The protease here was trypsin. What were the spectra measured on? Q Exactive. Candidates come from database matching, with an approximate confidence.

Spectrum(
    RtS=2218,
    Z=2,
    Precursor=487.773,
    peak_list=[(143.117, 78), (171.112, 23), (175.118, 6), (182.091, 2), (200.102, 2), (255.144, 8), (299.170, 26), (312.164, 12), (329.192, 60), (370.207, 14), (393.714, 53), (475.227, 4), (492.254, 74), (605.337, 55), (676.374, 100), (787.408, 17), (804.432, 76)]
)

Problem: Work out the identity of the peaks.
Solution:
175.12,y1
329.19,y3
492.25,y4
605.34,y5
676.37,y6
804.43,y7
171.11,b2
299.17,b3
370.21,b4
255.14,y2-NH3
312.16,y3-NH3
475.23,y4-NH3
787.41,y7-NH3
143.12,a2
200.10,QA internal

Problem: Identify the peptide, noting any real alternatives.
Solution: GIQALYGPR 0.99

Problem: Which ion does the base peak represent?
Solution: Assignment for m/z 676.374: y6, i.e. the last 6 residues (ALYGPR), charge 1+.

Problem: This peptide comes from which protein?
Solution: Matrix metalloproteinase-20 (MMP20, O60882), residues 265 to 273.

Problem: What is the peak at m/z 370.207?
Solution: At m/z 370.207 the ion is b4, which denotes the first 4 residues (GIQA), charge 1+.